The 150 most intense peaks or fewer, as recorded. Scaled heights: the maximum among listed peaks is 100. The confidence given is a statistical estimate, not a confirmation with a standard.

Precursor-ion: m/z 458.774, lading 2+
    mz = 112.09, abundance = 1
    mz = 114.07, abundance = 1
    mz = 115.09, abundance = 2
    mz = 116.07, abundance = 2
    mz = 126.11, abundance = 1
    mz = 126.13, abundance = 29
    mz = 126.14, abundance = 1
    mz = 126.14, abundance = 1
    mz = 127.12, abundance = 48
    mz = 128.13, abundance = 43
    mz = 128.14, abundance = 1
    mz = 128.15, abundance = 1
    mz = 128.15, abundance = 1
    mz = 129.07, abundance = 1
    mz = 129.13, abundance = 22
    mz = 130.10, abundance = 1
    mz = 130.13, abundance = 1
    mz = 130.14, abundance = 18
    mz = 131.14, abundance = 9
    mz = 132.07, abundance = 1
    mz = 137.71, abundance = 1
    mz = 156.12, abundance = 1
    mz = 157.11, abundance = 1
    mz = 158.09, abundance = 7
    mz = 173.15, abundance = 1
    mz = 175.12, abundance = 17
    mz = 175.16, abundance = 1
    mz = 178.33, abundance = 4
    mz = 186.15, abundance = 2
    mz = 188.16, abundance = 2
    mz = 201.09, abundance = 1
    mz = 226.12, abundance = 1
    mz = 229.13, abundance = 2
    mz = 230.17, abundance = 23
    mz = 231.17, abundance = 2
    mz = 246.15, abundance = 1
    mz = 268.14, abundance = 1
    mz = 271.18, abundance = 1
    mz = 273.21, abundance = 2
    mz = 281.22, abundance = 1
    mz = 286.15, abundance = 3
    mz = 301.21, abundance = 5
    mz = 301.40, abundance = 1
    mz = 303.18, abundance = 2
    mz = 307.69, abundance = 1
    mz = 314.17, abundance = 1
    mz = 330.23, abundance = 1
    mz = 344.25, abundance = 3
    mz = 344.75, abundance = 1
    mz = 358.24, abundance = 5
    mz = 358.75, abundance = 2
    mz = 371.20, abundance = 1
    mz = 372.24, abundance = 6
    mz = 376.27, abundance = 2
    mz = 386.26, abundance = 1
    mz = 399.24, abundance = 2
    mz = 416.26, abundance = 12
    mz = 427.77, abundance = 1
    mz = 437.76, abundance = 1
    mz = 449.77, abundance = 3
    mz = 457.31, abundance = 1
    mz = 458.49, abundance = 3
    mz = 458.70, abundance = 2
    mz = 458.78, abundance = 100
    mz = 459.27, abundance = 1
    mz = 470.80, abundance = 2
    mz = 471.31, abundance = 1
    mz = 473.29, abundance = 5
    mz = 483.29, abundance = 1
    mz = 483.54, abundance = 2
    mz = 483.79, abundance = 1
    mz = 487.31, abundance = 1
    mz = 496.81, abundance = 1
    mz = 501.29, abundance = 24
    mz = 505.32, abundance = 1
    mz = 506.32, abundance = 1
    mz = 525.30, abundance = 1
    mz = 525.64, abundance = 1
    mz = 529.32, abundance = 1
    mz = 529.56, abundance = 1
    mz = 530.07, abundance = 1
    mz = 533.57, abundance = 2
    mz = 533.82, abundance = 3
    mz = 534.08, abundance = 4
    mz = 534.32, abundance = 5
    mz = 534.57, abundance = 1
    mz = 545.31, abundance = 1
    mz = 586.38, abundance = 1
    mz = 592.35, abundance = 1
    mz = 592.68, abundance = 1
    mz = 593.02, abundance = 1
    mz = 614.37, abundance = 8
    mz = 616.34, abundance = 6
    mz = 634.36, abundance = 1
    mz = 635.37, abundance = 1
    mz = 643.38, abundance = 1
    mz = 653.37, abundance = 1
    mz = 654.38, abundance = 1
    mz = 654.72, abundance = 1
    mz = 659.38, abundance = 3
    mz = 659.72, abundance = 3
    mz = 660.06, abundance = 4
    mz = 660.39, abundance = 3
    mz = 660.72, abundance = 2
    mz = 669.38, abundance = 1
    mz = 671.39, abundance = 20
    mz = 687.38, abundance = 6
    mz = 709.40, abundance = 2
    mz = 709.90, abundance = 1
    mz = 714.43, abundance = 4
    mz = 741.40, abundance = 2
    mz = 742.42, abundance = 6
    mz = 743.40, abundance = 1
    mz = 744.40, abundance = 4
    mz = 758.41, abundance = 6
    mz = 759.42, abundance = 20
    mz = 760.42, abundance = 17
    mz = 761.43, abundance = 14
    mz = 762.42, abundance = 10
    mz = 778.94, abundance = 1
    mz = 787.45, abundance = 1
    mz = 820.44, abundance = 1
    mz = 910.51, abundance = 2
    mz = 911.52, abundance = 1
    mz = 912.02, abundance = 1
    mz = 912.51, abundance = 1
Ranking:
1) (tmt)-AAELGAR (secure, 99%)
Chemical formula: C36[13C]4H70N11[15N]O12
Theoretical neutral mass: 915.5341 Da
Backbone bonds with an ion: 6 of 6
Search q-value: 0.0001
Neutral mass: 915.533 Da
Interpreted peaks: imm(R-NH3) = 112.09, reporter ion = 126.13, reporter ion = 126.14, reporter ion = 127.12, reporter ion = 128.13, int. GA = 129.07, reporter ion = 129.13, reporter ion = 130.13, reporter ion = 130.14, reporter ion = 131.14, y1-H2O = 157.11, y1-NH3 = 158.09, y1 = 175.12, int. AE = 201.09, y2-NH3 = 229.13, tag ion = 230.17, tag ion+i = 231.17, y2 = 246.15, a1 = 273.21, y3-NH3 = 286.15, b1 = 301.21, y3 = 303.18, int. AEL = 314.17, a2 = 344.25, int. AELG = 371.20, b2 = 372.24, y4-NH3 = 399.24, y4 = 416.26, parent-H2O(2+) = 449.77, parent(2+) = 458.78, a3 = 473.29, b3 = 501.29, y5 = 545.31, a4 = 586.38, b4 = 614.37, y6 = 616.34, b5 = 671.39

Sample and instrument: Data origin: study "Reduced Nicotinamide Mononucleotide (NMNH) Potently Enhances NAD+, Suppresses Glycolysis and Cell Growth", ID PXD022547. Source species: Homo sapiens. Sample details: material: cultured cells. Proteins were subjected to digestion with trypsin. The instrument was Orbitrap Fusion Lumos, and the fragmentation method was HCD.